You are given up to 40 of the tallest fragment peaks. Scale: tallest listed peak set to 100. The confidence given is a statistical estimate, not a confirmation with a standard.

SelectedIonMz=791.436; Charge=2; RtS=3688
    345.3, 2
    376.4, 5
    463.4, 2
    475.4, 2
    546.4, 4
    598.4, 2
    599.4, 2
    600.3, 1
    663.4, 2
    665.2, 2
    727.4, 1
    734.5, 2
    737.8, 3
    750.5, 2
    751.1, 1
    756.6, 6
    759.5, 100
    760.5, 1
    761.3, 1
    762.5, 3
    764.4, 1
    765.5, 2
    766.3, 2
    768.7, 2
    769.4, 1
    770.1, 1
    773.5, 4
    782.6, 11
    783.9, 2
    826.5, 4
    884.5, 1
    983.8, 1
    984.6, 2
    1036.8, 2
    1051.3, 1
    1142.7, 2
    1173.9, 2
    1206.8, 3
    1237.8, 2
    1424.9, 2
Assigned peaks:
* 376.4 = y1 +K[TMT6plex]
* 475.4 = y2 +V
* 546.4 = y3 +A
* 756.6 = y5 +PI
* 345.3 = b1 +[TMT6plex]-D
* 826.5 = b5
* 1206.8 = b9
* 782.6 = prec-H2O++
Best hit: [TMT6plex]-DGM[Oxidation]NYPIAVK[TMT6plex]
How sure: confident, 99%
Formula: C65[13C]8H118N14[15N]2O20S | Share of listed intensity explained: 19% | Bonds covered: 5 of 9 | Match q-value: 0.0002 | Protein: L-2-hydroxyglutarate dehydrogenase, mitochondrial (L2hgdh, Q91YP0) | Protein positions: 235-244 | Organism: Mus musculus | Order not shown by the fragments: G2-Y5, P6-I7

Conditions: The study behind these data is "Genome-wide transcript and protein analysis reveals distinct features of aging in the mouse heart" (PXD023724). The sample derives from Mus musculus. Conditions of this sample: strain: Diversity Outbred; material: heart; mixed in run: 10 mice of ages 6, 12 and 18 months, both sexes. Proteins were proteolysed with trypsin. Acquired on Orbitrap Fusion with CID. The fragment scans are low resolution (about ±0.5 m/z).